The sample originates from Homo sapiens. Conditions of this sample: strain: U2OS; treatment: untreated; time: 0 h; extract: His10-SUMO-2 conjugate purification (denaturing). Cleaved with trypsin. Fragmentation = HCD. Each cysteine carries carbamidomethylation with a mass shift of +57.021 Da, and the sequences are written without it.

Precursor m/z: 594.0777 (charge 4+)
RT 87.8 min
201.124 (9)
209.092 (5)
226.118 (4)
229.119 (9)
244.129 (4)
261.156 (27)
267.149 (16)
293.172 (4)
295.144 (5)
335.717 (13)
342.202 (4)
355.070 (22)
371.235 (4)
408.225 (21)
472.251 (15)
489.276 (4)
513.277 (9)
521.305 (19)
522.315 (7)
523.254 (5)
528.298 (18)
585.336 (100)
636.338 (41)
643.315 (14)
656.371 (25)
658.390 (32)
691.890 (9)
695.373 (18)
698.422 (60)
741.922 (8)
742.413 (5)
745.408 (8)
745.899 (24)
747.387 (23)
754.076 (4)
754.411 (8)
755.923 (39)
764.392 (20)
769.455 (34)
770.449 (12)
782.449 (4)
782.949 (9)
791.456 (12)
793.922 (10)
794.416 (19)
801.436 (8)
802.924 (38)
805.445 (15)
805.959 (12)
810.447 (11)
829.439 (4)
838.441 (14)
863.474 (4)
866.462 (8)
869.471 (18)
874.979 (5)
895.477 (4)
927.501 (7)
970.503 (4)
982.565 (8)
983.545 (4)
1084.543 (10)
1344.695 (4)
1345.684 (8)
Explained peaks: 261.156 y2; 408.225 y3; 521.305 y4; 636.338 y5; 764.392 y6; 863.474 y7; 695.373 y11^2+; 745.899 y12^2+; 802.924 y13^2+; 838.441 y14^2+; 754.076 y19^3+; 201.124 b2; 585.336 b5; 293.172 b5^2+; 698.422 b6; 769.455 b7; 691.890 b12^2+; 755.923 b13^2+; 805.445 b14^2+; 869.471 b15^2+; 983.545 b17^2+; 244.129 y2-17; 793.922 y13-18^2+; 794.416 y13-17^2+; 829.439 y14-18^2+; 866.462 b8-17; 229.119 internal ID; 342.202 internal IDI; 472.251 internal SRID; 513.277 internal REQV; 754.411 y19^3+ 13C
What it could be:
1. LSRIDIANTLREQVQDLFNK: 99%
PTMs: none
Bonds covered: 14 of 19
Source protein: General transcription factor II-I repeat domain-containing protein 1 (GTF2IRD1, Q9UHL9)
Residues whose order the peaks leave open: R3-D5, L10-E12, N19-K20